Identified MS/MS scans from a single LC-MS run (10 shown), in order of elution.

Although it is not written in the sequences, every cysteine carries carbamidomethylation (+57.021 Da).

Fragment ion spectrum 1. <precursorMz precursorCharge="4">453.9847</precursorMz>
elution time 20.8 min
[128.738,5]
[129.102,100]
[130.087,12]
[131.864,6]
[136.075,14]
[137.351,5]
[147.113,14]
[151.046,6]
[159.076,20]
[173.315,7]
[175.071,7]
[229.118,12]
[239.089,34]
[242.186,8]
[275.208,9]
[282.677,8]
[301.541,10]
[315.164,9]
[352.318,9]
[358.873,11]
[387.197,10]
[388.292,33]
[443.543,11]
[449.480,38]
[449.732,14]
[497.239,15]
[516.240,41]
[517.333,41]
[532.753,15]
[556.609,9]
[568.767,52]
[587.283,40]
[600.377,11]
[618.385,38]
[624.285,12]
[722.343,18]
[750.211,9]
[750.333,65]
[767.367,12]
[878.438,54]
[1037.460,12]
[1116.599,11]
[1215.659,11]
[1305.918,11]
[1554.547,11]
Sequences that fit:
* RTEEAYKN[+0.9840]AMTELKK, 99%
Annotated peaks: 129.102 [y1-H2O] | 750.333 [b6] | 878.438 [b7] | 517.333 [y4] | 516.240 [b4] | 587.283 [b5] | 618.385 [y5] | 449.480 [precursor-H2O⁴⁺] | 388.292 [y3] | 722.343 [a6] | 532.753 [b9²⁺] | 497.239 [b8²⁺] | 449.732 [precursor-NH3⁴⁺] | 147.113 [y1] | 136.075 [immonium Y] | 130.087 [y1-NH3] | 600.377 [y5-H2O] | 387.197 [b3] | 315.164 [int KN[+0.9840]A] | 275.208 [y2] | 242.186 [int LK]

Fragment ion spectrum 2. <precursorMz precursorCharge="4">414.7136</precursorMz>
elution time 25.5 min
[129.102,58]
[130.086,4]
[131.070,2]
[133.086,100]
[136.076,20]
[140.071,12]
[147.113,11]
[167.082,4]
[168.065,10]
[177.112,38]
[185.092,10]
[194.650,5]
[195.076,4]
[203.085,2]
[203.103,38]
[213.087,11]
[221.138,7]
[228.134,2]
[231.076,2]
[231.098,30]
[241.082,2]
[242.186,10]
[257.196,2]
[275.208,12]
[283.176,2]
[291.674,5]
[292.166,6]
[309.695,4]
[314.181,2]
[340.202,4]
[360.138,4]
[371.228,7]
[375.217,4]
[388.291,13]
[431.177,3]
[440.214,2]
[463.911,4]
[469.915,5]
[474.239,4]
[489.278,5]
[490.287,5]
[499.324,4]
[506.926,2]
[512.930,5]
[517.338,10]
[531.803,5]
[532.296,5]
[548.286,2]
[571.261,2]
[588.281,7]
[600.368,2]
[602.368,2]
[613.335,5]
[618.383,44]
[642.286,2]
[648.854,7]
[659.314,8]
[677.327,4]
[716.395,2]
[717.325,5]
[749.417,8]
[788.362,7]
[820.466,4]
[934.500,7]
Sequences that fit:
* TEEAYKNAMTELKK, 99%
Annotated peaks: 129.102 [y1-H2O] | 618.383 [y5] | 203.103 [a2] | 231.098 [b2] | 136.076 [immonium Y] | 388.291 [y3] | 275.208 [y2] | 147.113 [y1] | 213.087 [b2-H2O] | 242.186 [int LK] | 517.338 [y4] | 749.417 [y6] | 371.228 [int ELK] | 648.854 [y11²⁺] | 934.500 [y8] | 292.166 [int YK] | 194.650 [y3²⁺] | 613.335 [y10²⁺] | 531.803 [y9²⁺] | 499.324 [y4-H2O] | 360.138 [b3] | 130.086 [y1-NH3] | 375.217 [y6²⁺] | 309.695 [y5²⁺] | 820.466 [y7] | 431.177 [b4] | 314.181 [int KNA] | 203.085 [int AM] | 257.196 [y2-H2O] | 600.368 [y5-H2O]

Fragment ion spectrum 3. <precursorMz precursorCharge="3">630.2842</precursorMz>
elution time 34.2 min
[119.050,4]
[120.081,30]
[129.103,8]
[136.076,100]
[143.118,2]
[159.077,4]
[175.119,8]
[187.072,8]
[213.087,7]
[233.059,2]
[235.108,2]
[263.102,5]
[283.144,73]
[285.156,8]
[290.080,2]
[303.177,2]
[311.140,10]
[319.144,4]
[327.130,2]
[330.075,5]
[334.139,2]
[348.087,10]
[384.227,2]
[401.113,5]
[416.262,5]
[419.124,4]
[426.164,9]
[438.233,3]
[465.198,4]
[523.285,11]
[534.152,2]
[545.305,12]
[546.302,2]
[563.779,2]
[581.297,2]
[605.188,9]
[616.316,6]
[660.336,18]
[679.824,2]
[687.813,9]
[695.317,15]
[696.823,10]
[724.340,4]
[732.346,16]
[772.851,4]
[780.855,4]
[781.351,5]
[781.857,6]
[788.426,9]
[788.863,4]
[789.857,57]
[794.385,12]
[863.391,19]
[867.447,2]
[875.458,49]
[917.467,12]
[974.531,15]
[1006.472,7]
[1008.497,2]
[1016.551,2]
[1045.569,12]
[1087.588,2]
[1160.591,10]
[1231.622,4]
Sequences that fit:
* YFDACADAVSKDELQR picked at isotope +1, 90%
Annotated peaks: 136.076 [immonium Y] | 283.144 [a2] | 875.458 [y7] | 120.081 [immonium F] | 660.336 [y5] | 974.531 [y8] | 1045.569 [y9] | 545.305 [y4] | 523.285 [y9²⁺] | 1160.591 [y10] | 311.140 [b2] | 687.813 [y12-NH3²⁺] | 426.164 [b3] | 788.426 [y6] | 175.119 [y1] | 187.072 [int DA] | 781.857 [y14-NH3²⁺ M+2] | 616.316 [y11²⁺] | 781.351 [y14-NH3²⁺ M+1] | 416.262 [y3] | 263.102 [int FD] | 1231.622 [y11] | 159.077 [int DA-CO] | 780.855 [y14-NH3²⁺] | 438.233 [y7²⁺] | 334.139 [int FDA] | 303.177 [y2] | 235.108 [int FD-CO]

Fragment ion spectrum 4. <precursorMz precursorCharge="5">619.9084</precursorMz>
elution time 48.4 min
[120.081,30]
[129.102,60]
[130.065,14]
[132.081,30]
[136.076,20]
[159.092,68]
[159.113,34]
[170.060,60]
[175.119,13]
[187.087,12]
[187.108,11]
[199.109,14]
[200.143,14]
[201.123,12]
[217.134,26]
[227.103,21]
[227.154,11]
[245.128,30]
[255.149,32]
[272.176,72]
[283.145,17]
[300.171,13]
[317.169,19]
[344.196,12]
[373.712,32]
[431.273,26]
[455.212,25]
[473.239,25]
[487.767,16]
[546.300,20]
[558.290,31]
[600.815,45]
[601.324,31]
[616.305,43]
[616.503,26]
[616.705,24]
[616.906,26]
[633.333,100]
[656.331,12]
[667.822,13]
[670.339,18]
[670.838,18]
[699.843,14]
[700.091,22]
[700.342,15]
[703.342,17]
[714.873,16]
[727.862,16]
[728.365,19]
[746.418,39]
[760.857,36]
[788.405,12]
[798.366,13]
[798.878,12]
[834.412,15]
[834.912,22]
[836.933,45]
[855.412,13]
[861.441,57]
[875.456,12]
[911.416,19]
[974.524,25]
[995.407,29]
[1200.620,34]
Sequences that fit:
* WINAGHEEDELKPFVEPELDISDQKR picked at isotope +1, 85%
Annotated peaks: 633.333 [y5] | 272.176 [a2] | 159.092 [immonium W] | 861.441 [y7] | 836.933 [y14²⁺] | 600.815 [y10²⁺] | 616.305 [precursor-NH3⁵⁺] | 746.418 [y6] | 1200.620 [y10] | 373.712 [y6²⁺] | 558.290 [y14³⁺] | 245.128 [int PF] | 120.081 [immonium F] | 616.503 [precursor-NH3⁵⁺ M+1] | 217.134 [int PF-CO] | 616.906 [precursor-NH3⁵⁺ M+3] | 431.273 [y3] | 473.239 [int PFVE] | 974.524 [y8] | 455.212 [int VEPE] | 616.705 [precursor-NH3⁵⁺ M+2] | 227.103 [int EP] | 546.300 [y4] | 317.169 [y5²⁺] | 714.873 [y12²⁺] | 487.767 [y8²⁺] | 199.109 [int EP-CO] | 175.119 [y1] | 300.171 [b2] | 788.405 [y13²⁺] | 201.123 [int IS] | 656.331 [y11-H2O²⁺] | 344.196 [int PFV]

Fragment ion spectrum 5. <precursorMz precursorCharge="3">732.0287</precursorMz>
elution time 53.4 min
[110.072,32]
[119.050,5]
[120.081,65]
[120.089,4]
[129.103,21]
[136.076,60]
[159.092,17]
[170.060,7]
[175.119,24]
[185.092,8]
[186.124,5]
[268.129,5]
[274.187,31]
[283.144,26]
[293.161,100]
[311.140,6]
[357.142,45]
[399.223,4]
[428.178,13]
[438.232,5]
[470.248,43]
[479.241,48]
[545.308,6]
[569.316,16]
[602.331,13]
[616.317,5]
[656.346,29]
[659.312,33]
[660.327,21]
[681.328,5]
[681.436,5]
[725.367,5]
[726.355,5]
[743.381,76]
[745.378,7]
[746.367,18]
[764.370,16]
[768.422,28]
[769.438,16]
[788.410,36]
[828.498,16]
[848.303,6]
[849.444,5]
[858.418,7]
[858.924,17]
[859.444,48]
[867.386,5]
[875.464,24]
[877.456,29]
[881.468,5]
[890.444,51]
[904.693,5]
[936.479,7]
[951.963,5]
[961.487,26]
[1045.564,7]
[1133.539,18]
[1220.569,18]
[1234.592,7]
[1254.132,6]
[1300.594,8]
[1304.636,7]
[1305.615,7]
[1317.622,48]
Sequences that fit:
* [+42.0106]-LHWPTSLPSGDAFSSVGTHR, 99%
Annotated peaks: 293.161 [b2] | 743.381 [y7] | 120.081 [immonium F] | 890.444 [y8] | 1317.622 [y13] | 859.444 [b7-H2O] | 479.241 [b3] | 357.142 [int PSGD] | 470.248 [y4] | 659.312 [y13²⁺] | 110.072 [immonium H] | 656.346 [y6] | 877.456 [b7] | 961.487 [y9] | 175.119 [y1] | 1220.569 [y12] | 1133.539 [y11] | 746.367 [b6-H2O] | 159.092 [immonium W] | 569.316 [y5] | 764.370 [b6] | 428.178 [int PSGDA] | 1300.594 [y13-NH3] | 185.092 [int PS] | 1304.636 [b12] | 858.418 [y17²⁺] | 726.355 [b13²⁺] | 725.367 [y7-H2O] | 399.223 [int PTSL]

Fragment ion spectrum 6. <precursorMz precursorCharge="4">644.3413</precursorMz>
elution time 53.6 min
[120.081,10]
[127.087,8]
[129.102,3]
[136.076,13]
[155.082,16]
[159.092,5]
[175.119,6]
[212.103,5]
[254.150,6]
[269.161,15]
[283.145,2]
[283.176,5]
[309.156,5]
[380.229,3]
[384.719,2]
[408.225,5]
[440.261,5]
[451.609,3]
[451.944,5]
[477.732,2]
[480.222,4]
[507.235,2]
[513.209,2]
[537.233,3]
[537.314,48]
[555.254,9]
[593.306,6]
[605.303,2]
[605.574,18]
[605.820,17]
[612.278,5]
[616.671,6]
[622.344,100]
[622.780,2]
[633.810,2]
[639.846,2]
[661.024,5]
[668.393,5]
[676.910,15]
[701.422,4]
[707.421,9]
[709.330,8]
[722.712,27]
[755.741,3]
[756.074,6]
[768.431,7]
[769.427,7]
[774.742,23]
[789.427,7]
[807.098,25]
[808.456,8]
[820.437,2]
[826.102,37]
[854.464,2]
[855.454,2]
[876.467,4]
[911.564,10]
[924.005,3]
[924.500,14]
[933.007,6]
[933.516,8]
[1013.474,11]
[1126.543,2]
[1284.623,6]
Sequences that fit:
* PGPGVWDPNWDRREPLSLINVR picked at isotope +1, 90%
Annotated peaks: 622.344 [y15³⁺] | 826.102 [y21³⁺] | 722.712 [y17³⁺] | 807.098 [y20³⁺] | 774.742 [y19³⁺] | 605.574 [y20⁴⁺] | 605.820 [y20⁴⁺ M+1] | 155.082 [b2] | 676.910 [y11²⁺] | 924.500 [y15-NH3²⁺] | 911.564 [y8] | 555.254 [int PGVWD] | 933.516 [y15²⁺ M+1] | 127.087 [a2] | 709.330 [b7] | 756.074 [y18³⁺ M+1] | 254.150 [int PGV] | 933.007 [y15²⁺] | 175.119 [y1] | 159.092 [immonium W] | 668.393 [y11-NH3²⁺] | 212.103 [int PN] | 309.156 [b4] | 408.225 [b5] | 451.944 [y11³⁺ M+1] | 924.005 [y15-H2O²⁺] | 380.229 [a5] | 755.741 [y18³⁺] | 451.609 [y11³⁺] | 513.209 [int WDPN]

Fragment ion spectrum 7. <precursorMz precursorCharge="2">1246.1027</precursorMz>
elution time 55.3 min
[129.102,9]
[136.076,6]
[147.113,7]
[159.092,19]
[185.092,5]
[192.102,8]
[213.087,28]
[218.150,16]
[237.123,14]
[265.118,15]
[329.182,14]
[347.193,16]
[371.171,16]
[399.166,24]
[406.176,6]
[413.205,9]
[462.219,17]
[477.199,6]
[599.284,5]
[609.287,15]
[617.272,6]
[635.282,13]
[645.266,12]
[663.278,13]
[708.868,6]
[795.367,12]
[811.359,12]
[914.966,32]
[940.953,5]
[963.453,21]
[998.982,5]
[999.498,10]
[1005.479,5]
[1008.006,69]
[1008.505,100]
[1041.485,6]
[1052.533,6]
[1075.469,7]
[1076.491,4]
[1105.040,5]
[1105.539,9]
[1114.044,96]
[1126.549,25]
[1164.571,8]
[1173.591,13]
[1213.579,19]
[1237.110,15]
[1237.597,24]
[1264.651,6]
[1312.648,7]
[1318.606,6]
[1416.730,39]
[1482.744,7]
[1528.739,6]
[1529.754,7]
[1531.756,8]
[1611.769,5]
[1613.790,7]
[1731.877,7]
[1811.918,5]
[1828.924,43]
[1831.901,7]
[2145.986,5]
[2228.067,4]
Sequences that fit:
* YTPDWPSLDSRPLPAWFDEAK, 99%
Annotated peaks: 1008.505 [y17²⁺ M+1] | 1114.044 [y19²⁺] | 1008.006 [y17²⁺] | 1828.924 [y16] | 1416.730 [y12] | 914.966 [y16²⁺] | 213.087 [int PD] | 399.166 [int PDW] | 1237.597 [precursor-NH3²⁺] | 963.453 [y8] | 159.092 [immonium W] | 462.219 [y4] | 347.193 [y3] | 218.150 [y2] | 371.171 [int WPS] | 265.118 [b2] | 609.287 [y5] | 237.123 [a2] | 329.182 [y3-H2O] | 663.278 [b5] | 1173.591 [y10] | 635.282 [a5] | 645.266 [b5-H2O] | 795.367 [y6] | 999.498 [y17-NH3²⁺] | 129.102 [y1-H2O] | 413.205 [int PSLD] | 1105.539 [y19-NH3²⁺] | 1531.756 [y13] | 1164.571 [y20²⁺] | 147.113 [y1] | 1075.469 [b9] | 1529.754 [b13 M+1] | 1731.877 [y15] | 477.199 [b4] | 1528.739 [b13] | 708.868 [y12²⁺] | 136.076 [immonium Y] | 1318.606 [b11] | 617.272 [int PAWFD] | 185.092 [int PS] | 1105.040 [y19-H2O²⁺]

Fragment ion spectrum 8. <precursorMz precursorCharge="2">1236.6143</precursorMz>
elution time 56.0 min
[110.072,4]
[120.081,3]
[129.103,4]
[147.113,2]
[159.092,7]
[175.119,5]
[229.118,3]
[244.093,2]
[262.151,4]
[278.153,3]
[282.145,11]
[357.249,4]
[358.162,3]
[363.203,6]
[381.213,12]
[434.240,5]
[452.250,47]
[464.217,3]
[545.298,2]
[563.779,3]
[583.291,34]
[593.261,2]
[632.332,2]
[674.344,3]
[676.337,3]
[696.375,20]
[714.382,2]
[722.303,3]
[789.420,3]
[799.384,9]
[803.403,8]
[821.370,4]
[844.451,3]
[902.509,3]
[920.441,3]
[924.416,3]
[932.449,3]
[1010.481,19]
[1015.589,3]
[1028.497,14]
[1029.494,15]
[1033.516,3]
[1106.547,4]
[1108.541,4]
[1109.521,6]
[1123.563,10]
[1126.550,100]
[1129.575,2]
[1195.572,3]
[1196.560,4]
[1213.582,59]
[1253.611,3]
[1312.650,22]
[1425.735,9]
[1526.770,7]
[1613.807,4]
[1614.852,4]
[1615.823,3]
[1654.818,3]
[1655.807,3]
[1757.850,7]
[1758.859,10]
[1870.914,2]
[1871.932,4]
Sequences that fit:
* INVAM[+15.9949]ICQTLVSPPEGNQEISR, 99%
Annotated peaks: 1126.550 [y10] | 1213.582 [y11] | 1312.650 [y12] | 1029.494 [y9] | 381.213 [b4-NH3] | 282.145 [int SPP] | 1425.735 [y13] | 803.403 [y7] | 1526.770 [y14] | 1109.521 [y10-NH3] | 175.119 [y1] | 262.151 [y2] | 1196.560 [y11-NH3] | 1108.541 [y10-H2O] | 1195.572 [y11-H2O] | 932.449 [y8] | 632.332 [y5]

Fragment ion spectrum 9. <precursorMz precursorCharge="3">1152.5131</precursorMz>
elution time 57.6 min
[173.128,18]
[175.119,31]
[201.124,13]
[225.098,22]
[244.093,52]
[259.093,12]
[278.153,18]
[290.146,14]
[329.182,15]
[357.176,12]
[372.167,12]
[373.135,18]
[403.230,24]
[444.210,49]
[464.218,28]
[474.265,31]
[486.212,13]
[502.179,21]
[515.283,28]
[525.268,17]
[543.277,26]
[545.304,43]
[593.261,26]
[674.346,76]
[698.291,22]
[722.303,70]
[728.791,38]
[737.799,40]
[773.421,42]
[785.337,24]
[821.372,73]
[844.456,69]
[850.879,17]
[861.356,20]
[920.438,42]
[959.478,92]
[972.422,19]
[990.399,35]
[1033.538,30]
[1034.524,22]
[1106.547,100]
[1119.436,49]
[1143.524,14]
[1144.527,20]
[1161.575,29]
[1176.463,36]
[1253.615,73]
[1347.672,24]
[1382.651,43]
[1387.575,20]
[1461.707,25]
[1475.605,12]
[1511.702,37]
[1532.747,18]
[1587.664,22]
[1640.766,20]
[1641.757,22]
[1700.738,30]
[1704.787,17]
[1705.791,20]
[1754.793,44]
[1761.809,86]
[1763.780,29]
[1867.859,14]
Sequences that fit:
* SHFGGPDYEEGPNSLINEEEFFDAVEAALDR picked at isotope +1, 90%
Annotated peaks: 1106.547 [y10] | 959.478 [y9] | 674.346 [y6] | 1253.615 [y11] | 844.456 [y8] | 244.093 [int NE] | 1119.436 [b10] | 1754.793 [y15] | 545.304 [y5] | 1382.651 [y12] | 773.421 [y7] | 737.799 [b14²⁺] | 728.791 [b14-H2O²⁺] | 1511.702 [y13] | 1176.463 [b11] | 990.399 [b9] | 175.119 [y1] | 474.265 [y4] | 1700.738 [b16] | 785.337 [b15-H2O²⁺] | 403.230 [y3] | 1587.664 [b15] | 225.098 [b2] | 698.291 [b7] | 1641.757 [y14 M+1] | 502.179 [int NEEE] | 861.356 [b8] | 1640.766 [y14] | 1387.575 [b13] | 972.422 [b18²⁺] | 173.128 [int SL-CO] | 373.135 [int NEE] | 850.879 [b16²⁺] | 290.146 [y2] | 1867.859 [y16] | 486.212 [b5] | 201.124 [int SL] | 372.167 [b3] | 259.093 [int EE] | 357.176 [int INE]

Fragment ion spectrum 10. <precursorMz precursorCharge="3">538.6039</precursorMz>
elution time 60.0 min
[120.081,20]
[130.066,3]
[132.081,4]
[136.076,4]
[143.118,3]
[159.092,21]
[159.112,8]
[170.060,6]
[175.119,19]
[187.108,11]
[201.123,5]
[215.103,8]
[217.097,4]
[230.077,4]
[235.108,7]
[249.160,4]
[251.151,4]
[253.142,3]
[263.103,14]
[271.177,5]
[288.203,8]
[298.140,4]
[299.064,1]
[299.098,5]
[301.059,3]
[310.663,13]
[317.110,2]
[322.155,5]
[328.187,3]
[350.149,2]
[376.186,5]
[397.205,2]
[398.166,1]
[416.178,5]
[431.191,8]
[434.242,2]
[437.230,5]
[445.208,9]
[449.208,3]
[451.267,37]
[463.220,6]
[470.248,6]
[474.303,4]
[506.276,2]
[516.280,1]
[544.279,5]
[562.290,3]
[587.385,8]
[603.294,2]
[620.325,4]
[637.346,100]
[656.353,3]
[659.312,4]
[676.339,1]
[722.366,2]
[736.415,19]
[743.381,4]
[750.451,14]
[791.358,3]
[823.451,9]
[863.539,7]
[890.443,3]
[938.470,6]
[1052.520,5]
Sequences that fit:
* FDISVNDSVWYLR, 99%
Annotated peaks: 637.346 [y4] | 451.267 [y3] | 159.092 [immonium W] | 120.081 [immonium F] | 175.119 [y1] | 736.415 [y5] | 263.103 [b2] | 310.663 [y4-NH3²⁺] | 187.108 [int SV] | 445.208 [b4-H2O] | 823.451 [y6] | 288.203 [y2] | 159.112 [int SV-CO] | 235.108 [a2] | 463.220 [b4] | 938.470 [y7] | 376.186 [b3] | 271.177 [y2-NH3] | 299.098 [int NDS-H2O] | 322.155 [int WY-CO] | 201.123 [int IS] | 544.279 [b5-H2O] | 1052.520 [y8] | 416.178 [int SVND] | 230.077 [int ND] | 136.076 [immonium Y] | 620.325 [y4-NH3] | 562.290 [b5] | 791.358 [b7] | 350.149 [int WY] | 434.242 [y3-NH3] | 317.110 [int NDS]

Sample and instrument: Source species: Homo sapiens. Digestion enzyme: trypsin. The experiment used HCD for fragmentation.